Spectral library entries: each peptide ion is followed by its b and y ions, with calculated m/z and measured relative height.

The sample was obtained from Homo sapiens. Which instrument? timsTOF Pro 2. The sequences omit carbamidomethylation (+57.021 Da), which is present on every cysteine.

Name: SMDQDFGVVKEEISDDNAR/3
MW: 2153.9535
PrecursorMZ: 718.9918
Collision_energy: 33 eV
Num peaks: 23
219.080 42 b2
334.107 29 b3
395.688 56 y7 2+
462.165 28 b4
475.226 41 y4
577.192 47 b5
588.778 29 y10 2+
590.253 13 y5
638.312 39 y11 2+
677.285 26 y6
683.303 17 b12 2+
716.357 39 y13 2+
724.261 20 b6
790.369 40 y7
847.405 44 y15 2+
911.434 44 y16 2+
919.412 37 y8
968.948 100 y17 2+
979.419 15 b9
1048.454 24 y9
1176.549 11 y10
1275.618 13 y11
1365.599 9 b12

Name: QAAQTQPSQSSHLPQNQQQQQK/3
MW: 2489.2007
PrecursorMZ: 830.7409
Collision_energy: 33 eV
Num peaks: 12
531.289 68 y4
563.784 100 y9 2+
626.289 89 b12 2+
628.305 24 b6
839.916 31 y14 2+
931.959 67 y16 2+
980.467 88 b18 2+
995.988 64 y17 2+
1046.512 79 y18 2+
1126.560 17 y9
1146.060 99 y20 2+
1364.655 5 b13

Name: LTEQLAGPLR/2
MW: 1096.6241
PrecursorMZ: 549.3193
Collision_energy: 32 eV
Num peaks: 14
215.139 23 b2
344.182 20 b3
385.256 21 y3
442.277 47 y4
472.240 51 b4
513.314 100 y5
585.324 27 b5
626.398 79 y6
656.361 9 b6
713.383 13 b7
754.457 35 y7
810.436 15 b8
883.500 28 y8
984.547 12 y9

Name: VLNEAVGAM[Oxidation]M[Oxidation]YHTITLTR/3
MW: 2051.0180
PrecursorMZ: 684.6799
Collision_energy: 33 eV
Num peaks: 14
456.245 48 b4
490.298 8 y4
527.282 49 b5
603.382 38 y5
685.334 100 y11 2+
713.844 84 y12 2+
763.379 61 y13 2+
781.871 34 b14 2+
798.897 43 y14 2+
841.489 37 y7
863.419 46 y15 2+
888.937 43 b16 2+
920.440 30 y16 2+
1004.552 30 y8

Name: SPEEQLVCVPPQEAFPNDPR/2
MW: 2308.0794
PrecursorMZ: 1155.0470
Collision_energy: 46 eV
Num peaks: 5
272.172 100 y2
598.294 58 y5
945.442 27 y8
1042.487 48 b9
1267.607 82 y11

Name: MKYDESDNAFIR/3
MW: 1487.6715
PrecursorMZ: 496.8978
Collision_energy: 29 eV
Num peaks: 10
288.203 99 y2
435.271 55 y3
506.309 50 y4
538.233 100 b4
620.352 68 y5
667.276 50 b5
735.378 70 y6
822.410 42 y7
869.335 56 b7
983.378 26 b8

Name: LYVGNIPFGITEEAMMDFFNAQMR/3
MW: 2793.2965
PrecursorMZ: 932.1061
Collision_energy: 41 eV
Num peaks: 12
434.218 64 y3
505.255 33 y4
547.287 91 b5
619.298 100 y5
660.372 70 b6
766.366 44 y6
913.435 58 y7
1028.462 30 y8
1067.973 59 y18 2+
1074.598 67 b10
1159.502 40 y9
1361.580 42 y11

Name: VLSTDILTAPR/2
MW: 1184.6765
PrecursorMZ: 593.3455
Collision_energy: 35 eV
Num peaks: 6
444.257 100 y4
670.425 66 y6
785.452 52 y7
886.499 68 y8
973.531 44 y9
1086.615 26 y10